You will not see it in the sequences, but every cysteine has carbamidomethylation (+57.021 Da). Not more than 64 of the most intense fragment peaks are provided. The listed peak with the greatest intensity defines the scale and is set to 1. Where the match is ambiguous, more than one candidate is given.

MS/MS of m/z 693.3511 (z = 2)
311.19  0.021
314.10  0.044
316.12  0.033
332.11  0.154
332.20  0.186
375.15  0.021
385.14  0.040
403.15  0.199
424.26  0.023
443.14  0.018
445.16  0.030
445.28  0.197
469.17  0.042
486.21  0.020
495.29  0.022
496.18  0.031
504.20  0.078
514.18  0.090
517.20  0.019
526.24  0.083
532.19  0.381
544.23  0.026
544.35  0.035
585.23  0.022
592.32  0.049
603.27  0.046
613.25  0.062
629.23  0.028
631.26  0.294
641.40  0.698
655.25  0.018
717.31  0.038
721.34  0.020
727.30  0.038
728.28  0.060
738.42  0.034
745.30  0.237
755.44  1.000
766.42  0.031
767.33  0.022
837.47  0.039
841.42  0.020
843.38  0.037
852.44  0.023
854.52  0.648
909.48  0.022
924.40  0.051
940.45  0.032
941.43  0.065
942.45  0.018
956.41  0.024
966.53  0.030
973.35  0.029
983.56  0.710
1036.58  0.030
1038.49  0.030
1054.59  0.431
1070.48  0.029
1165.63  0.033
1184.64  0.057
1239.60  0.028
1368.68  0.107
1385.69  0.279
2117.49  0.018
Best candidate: SDEAEVNPVIGQK
Probability: 0.99
Calculated mass: 1384.6834 Da
Mass error: +3.0 ppm
Matched intensity: 87%
Order not fixed by the main ion series: S1-D2, G11-Q12
Peak identities:
y3: 332.20
y4: 445.28
y5: 544.35
y6: 641.40
y7: 755.44
y8: 854.52
y9: 983.56
y10: 1054.59
y11^2: 592.32
b3: 332.11
b4: 403.15
b5: 532.19
b6: 631.26
b7: 745.30
b9: 941.43
b12: 1239.60
y7-17: 738.42
y9-17: 966.53
y10-18: 1036.58
y11-18: 1165.63
b3-18: 314.10
b4-18: 385.14
b5-18: 514.18
b6-18: 613.25
b7-18: 727.30
b7-17: 728.28
b9-17: 924.40
a5: 504.20
a7: 717.31
parent: 1385.69
internal-DEA: 316.12
internal-NPVI: 424.26
internal-DEAE: 445.16
internal-PVIGQ: 495.29

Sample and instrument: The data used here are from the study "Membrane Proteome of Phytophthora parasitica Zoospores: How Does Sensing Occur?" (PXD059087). Source species: Phytophthora nicotianae. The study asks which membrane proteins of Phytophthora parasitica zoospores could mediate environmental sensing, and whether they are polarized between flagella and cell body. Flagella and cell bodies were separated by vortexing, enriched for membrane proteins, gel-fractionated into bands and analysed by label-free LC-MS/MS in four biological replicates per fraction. Sample details: material: zoospore flagella membrane fraction; time: zoospore stage; medium: V8 liquid medium, then 2% water agar for 7 days, zoospores released in water; extract: membrane-enriched (Mem-PER), SDS-PAGE gel band in-gel tryptic digest. Digestion enzyme: trypsin. Tandem mass spectra were obtained on timsTOF Pro.